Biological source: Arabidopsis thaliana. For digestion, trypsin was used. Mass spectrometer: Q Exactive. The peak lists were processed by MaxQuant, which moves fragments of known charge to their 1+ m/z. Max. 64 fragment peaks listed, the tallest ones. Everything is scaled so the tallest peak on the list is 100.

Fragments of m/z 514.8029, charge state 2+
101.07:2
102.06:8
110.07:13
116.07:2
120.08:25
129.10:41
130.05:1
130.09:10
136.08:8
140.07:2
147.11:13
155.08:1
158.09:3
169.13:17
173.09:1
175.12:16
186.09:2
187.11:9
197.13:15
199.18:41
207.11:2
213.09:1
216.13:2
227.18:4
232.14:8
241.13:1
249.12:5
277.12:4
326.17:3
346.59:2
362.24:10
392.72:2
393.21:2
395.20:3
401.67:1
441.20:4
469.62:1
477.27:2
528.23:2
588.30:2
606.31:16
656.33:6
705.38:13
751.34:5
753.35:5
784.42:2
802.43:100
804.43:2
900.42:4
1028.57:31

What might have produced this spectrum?
IIPVEDSKK 99%

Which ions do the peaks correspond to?
E immonium (102.06) | y1-H2O (129.10) | y1-NH3 (130.09) | y1 (147.11) | int(PV-CO) (169.13) | int(PV) (197.13) | a2 (199.18) | int(SK) (216.13) | b2 (227.18) | int(PVE) (326.17) | y3 (362.24) | y7-H2O²⁺ (392.72) | int(PVED) (441.20) | y4 (477.27) | int(PVEDS) (528.23) | y5-H2O (588.30) | y5 (606.31) | int(PVEDSK) (656.33) | y6 (705.38) | y7-H2O (784.42) | y7 (802.43)

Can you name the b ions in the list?
b2.